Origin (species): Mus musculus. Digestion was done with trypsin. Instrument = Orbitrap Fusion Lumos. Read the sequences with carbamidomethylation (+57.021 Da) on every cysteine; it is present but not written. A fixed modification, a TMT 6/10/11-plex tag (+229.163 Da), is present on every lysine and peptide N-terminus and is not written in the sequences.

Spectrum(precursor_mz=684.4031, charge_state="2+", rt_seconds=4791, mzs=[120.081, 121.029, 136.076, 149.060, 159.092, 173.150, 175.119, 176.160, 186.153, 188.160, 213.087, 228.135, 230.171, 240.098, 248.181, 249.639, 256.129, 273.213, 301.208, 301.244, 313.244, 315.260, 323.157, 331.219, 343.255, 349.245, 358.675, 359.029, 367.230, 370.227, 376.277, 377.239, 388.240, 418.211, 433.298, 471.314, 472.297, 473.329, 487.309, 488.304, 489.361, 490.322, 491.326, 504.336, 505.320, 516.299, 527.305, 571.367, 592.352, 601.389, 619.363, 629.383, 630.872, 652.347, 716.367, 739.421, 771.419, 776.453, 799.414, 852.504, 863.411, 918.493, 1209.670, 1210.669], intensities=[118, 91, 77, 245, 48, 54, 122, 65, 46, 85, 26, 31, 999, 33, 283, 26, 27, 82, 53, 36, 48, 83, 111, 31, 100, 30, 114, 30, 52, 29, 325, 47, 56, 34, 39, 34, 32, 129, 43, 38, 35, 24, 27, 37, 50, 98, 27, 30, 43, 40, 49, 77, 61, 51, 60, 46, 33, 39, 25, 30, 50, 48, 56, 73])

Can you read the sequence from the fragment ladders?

The neutral mass is 1366.792 Da for the 2+ precursor at m/z 684.4031.

y ladder as read from the C-terminus, with water plus a proton (19.018) as the base:
y1 376.277: +357.259 = K(+229.16)
y2 505.320: +129.043 = E
y3 592.352: +87.032 = S
y4 739.421: +147.069 = F
y5 852.504: +113.083 = L/I
Step from the last y ion to MH+: 515.29 = an unresolved gap

b fragments, read from the N-terminus, starting with one proton (1.007):
b1 301.208: +300.201 = A with the terminal +229.16
b2 388.240: +87.032 = S
b3 516.299: +128.059 = Q
b4 629.383: +113.084 = L/I
b5 776.453: +147.070 = F
Subtract the last b ion from the whole peptide (MH+, less water): 573.34 = an unresolved gap

matched_peptide = ASQLFSEK; calculated_mass = 1366.786 Da. Caveat: nothing in these steps tells L from I.

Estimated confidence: very strong
Fragment assignments:
F immonium	120.08
cleaved tag	230.17
a1	273.21
b1	301.21
b2-H2O	370.23
y1	376.28
b2	388.24
y2-H2O	487.31
a3	488.30
y2	505.32
b3	516.30
y3	592.35
a4	601.39
b4	629.38
y4	739.42
b5	776.45
y5	852.50